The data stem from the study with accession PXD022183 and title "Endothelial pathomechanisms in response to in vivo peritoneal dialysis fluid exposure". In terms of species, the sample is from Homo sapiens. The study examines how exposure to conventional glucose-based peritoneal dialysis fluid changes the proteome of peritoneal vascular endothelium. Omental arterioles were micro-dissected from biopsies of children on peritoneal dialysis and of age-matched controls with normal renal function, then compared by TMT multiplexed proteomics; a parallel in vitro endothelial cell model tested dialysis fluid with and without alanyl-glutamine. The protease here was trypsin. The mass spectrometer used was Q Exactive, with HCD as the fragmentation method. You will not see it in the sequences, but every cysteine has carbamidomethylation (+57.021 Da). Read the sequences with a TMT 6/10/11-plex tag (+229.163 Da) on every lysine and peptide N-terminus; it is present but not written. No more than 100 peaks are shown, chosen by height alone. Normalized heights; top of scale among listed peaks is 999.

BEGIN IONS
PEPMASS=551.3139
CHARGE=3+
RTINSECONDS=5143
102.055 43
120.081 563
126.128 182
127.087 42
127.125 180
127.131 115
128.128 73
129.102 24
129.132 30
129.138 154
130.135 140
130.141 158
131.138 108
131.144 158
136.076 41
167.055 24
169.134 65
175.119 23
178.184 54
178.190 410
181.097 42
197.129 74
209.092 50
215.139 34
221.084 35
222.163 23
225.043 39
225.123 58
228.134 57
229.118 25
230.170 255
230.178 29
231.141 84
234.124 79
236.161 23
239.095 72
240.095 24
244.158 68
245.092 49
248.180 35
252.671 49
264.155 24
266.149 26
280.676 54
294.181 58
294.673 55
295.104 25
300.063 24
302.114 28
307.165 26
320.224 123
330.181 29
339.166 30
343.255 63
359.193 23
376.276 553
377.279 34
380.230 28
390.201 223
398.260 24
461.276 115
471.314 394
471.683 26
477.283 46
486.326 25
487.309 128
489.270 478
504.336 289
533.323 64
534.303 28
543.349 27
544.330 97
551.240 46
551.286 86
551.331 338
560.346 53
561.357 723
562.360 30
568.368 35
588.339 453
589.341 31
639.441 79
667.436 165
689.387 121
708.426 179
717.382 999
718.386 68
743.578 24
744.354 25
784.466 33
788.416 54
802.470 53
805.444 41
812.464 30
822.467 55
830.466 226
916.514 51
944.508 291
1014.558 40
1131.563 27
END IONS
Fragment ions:
376.276 y1
504.336 y2
252.671 y2++
561.357 y3
708.426 y4
822.467 y5
390.201 b1
489.270 b2
588.339 b3
717.382 b4
830.466 b5
944.508 b6
486.326 y2-H2O
487.309 y2-NH3
244.158 y2-NH3++
543.349 y3-H2O
544.330 y3-NH3
805.444 y5-NH3
1131.563 b8-NH3
461.276 a2
560.346 a3
689.387 a4
802.470 a5
916.514 a6
228.134 int. LN
229.118 int. VE
102.055 Imm-E
120.081 Imm-F
230.170 tag ion
126.128 reporter
127.125 reporter
127.131 reporter
128.128 reporter
129.132 reporter
129.138 reporter
130.135 reporter
130.141 reporter
131.138 reporter
131.144 reporter
377.279 y1 iso1
562.360 y3 iso1
589.341 b3 iso1
718.386 b4 iso1
Rank 1: CVVELNFGQK
Reliability: 99%
Mods: only the fixed ones; Monoisotopic mass: 1650.9169 Da; Precursor error: +1.8 ppm; Matched intensity: 68%; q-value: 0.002; Taxon: Homo sapiens; Specificity: one end was not made by the enzyme; Order taken from the database: none